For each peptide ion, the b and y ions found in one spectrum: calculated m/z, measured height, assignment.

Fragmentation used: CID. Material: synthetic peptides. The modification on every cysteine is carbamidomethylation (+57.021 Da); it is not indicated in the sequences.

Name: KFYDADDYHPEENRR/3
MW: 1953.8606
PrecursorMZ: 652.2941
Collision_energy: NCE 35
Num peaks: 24
276.171 2 b2+
287.656 2 y4++
400.704 5 y6++
445.263 2 y3+
469.234 1 y7++
509.711 3 b8++
550.765 29 y8++
554.261 4 b4+
574.306 1 y4+
578.241 1 b9++
608.279 23 y9++
625.298 2 b5+
626.767 2 b10++
665.792 4 y10++
701.311 29 y11++
740.325 4 b6+
758.824 17 y12++
800.401 3 y6+
840.356 63 y13++
855.352 8 b7+
890.882 5 b14++
913.890 100 y14++
1018.415 1 b8+
1155.474 1 b9+

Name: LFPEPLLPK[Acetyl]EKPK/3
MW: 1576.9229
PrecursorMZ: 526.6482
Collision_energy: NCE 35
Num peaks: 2
261.160 10 b2+
659.392 100 y11++

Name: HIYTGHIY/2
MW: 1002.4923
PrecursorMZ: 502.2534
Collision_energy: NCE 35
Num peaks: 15
182.081 11 y1+
251.150 25 b2+
295.165 14 y2+
295.650 2 y5++
355.174 100 b6++
411.716 91 b7++
414.214 4 b3+
432.224 2 y3+
489.246 2 y4+
572.283 12 b5+
590.293 4 y5+
709.342 43 b6+
753.357 46 y6+
822.426 9 b7+
866.441 7 y7+